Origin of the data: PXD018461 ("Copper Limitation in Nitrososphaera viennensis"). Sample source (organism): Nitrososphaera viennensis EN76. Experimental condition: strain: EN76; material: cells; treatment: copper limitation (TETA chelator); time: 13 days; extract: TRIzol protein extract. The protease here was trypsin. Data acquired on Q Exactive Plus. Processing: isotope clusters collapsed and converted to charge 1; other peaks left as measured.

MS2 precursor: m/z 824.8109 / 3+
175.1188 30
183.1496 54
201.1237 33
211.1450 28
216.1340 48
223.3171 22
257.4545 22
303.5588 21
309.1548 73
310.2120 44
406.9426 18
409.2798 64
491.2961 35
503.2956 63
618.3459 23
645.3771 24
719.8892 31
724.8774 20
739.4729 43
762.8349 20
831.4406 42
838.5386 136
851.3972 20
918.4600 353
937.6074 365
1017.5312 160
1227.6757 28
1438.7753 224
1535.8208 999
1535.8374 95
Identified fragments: y15 (1535.8208); b9 (937.6074); y8 (918.4600); y14 (1438.7753); y9 (1017.5312); b8 (838.5386); internal PPGG (309.1548); internal PIVV (409.2798); y4 (503.2956); internal PI-CO (183.1496); internal SK (216.1340); internal PIV (310.2120); b7 (739.4729); y7 (831.4406); y14²⁺ (719.8892); y1 (175.1188); internal PI (211.1450); y11 (1227.6757)
Best candidate: ITSKPIVVVPPGGPIVSNVDNTIR
Conf.: good, 90%
Other contenders: none found
Mods: none | Calculated monoisotopic mass: 2471.4112 Da | Cleavages seen: 10 of 23 | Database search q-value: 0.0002 | Protein match: Glycosyltransferase subfamily 4-like N-terminal domain-containing protein (NVIE_021710, A0A060HSK7) | Protein positions: 196-219 | Taxon: Nitrososphaera viennensis | Measured neutral mass: 2471.411 Da | Residues the ladder does not order: I1-V7, P11-G13, P14-I15, N18-D20, N21-I23